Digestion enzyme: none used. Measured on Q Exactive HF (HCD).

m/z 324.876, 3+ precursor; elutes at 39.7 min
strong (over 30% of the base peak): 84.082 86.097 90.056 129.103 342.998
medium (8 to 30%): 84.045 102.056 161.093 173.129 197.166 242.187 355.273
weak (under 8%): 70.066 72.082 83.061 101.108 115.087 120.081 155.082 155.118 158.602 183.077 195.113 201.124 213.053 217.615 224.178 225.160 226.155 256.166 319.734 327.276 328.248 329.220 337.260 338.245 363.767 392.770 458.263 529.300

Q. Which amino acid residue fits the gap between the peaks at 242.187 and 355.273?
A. The residue mass of leucine or isoleucine (L/I) is 113.084, which matches the gap of 113.086.

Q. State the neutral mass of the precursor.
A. Using (m/z − 1.00728) × 3, the mass is 971.606 Da.

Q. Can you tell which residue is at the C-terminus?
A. Alanine, symbol A.

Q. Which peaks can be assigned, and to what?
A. [(90.056, "y1 +A"), (161.093, "y2 +A"), (242.187, "b2 +KL"), (355.273, "b3 +I"), (224.178, "b2-H2O"), (225.160, "b2-NH3"), (337.260, "b3-H2O"), (338.245, "b3-NH3"), (101.108, "a1"), (327.276, "a3"), (329.220, "int. IKS"), (458.263, "int. KSLE"), (84.045, "imm E-H2O"), (84.082, "imm K-NH3"), (86.097, "imm L/I"), (102.056, "imm E")]

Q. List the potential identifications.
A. KLIKSLEAA [0.98]

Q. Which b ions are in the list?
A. b2 and b3.

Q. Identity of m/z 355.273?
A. m/z 355.273 is due to b3, that is, the first 3 residues (KLI), charge 1+.

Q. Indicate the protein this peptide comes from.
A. Eukaryotic peptide chain release factor subunit 1 (ETF1, P62495), residues 19 to 27.

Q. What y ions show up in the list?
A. y1 and y2.